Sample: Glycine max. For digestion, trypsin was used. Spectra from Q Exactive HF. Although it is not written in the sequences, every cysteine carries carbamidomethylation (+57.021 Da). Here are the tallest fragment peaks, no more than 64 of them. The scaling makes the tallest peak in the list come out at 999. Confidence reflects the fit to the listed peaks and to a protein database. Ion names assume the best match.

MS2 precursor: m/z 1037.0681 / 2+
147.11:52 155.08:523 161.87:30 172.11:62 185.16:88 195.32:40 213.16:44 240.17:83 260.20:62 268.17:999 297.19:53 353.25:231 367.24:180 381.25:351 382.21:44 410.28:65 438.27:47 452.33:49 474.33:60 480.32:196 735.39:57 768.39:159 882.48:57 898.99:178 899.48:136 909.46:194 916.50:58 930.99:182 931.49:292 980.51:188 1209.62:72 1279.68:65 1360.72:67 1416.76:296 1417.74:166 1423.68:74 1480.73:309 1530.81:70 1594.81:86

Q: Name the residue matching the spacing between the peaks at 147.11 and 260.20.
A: Between the peaks lies a gap of 113.09, matching leucine or isoleucine (L/I), for which the residue mass is 113.08.

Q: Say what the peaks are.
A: 147.11 is y1 +K | 260.20 is y2 +L | 474.33 is y4 +TL | 909.46 is y8 | 980.51 is y9 +A | 1279.68 is y12 +ADL | 1480.73 is y15 +GGS | 930.99 is y19 2+ | 213.16 is b2 +VL | 367.24 is b4 +PG | 480.32 is b5 +L | 898.99 is y19-CH4SO 2+ | 185.16 is a2 | 452.33 is a5 | 268.17 is int LPG | 381.25 is int LPGL | 438.27 is int PGLLG | 931.49 is y19 2+ iso1

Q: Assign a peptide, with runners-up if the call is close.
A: VLPGLLGGSADLASSNM(+15.99)TLLK - very strong

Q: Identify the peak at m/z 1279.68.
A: m/z 1279.68 is y12: the last 12 residues (ADLASSNMTLLK), charge 1+.

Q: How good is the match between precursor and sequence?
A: The calculated m/z comes out at 1037.0666, for an error of +1.4 ppm.

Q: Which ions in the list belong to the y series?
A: y1, y2, y4, y8, y9, y12, y15 and y19.